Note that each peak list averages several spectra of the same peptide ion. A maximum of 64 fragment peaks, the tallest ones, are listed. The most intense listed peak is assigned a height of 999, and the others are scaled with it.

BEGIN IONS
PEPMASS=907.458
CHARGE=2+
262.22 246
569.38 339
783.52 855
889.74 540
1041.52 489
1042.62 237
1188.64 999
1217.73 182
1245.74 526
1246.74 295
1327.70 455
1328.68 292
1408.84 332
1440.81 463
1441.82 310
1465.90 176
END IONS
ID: NEIIRFEETLYGSSR
Estimated confidence: 0.99
Lower-ranked matches: nothing close
Formula: C79H124N22O27 | Calculated monoisotopic mass: 1812.9006 Da | Share of listed intensity explained: 92% | Bonds covered: 7 of 14 | Stretches of unproven order: N1-R5, T9-L10, S14-R15
What each peak is: {"262.22": "y2", "569.38": "y5", "783.52": "y7", "1041.52": "y9", "1042.62": "y9 13C", "1188.64": "y10", "1217.73": "a10", "1245.74": "b10", "1246.74": "b10 13C", "1327.70": "y11-NH3", "1328.68": "y11-NH3 13C", "1408.84": "b11", "1440.81": "y12-NH3", "1441.82": "y12-NH3 13C", "1465.90": "b12"}

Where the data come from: The sample is from Zea mays. Note that fragmentation was by HCD. Fragment tolerance: 0.5 m/z.